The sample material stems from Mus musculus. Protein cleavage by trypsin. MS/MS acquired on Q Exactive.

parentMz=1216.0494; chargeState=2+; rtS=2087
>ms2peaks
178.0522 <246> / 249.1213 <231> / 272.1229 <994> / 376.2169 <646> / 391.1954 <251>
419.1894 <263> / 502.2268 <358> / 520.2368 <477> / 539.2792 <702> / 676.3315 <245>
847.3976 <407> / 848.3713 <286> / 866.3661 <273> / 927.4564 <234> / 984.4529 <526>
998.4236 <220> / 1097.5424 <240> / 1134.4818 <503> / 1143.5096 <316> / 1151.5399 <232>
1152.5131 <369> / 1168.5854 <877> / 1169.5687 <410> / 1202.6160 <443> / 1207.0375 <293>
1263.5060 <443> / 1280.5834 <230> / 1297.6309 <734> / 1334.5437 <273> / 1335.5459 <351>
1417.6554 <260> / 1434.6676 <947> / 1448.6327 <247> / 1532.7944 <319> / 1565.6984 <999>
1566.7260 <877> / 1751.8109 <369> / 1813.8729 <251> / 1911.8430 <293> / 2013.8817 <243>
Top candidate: GDVFTC(cam)SVMHEALHNH(cam)YTQK [40%]; alternatively GDVFTC(cam)SVMHEALH(cam)NHYTQK [20%]
Precursor neutral mass: 2430.084 Da
Fragment annotation, taking the likeliest candidate: int FT (249.1213) | b3 (272.1229) | y3 (376.2169) | a4 (391.1954) | b4 (419.1894) | b5-18 (502.2268) | b5 (520.2368) | y4 (539.2792) | y6 (847.3976) | b8 (866.3661) | y7 (984.4529) | y8 (1097.5424) | y9-17 (1151.5399) | y9 (1168.5854) | prec-18^2 (1207.0375) | b11 (1263.5060) | y10-17 (1280.5834) | y10 (1297.6309) | b12 (1334.5437) | b12 iso1 (1335.5459) | y11-17 (1417.6554) | y11 (1434.6676) | y14 (1751.8109) | y15 (1911.8430)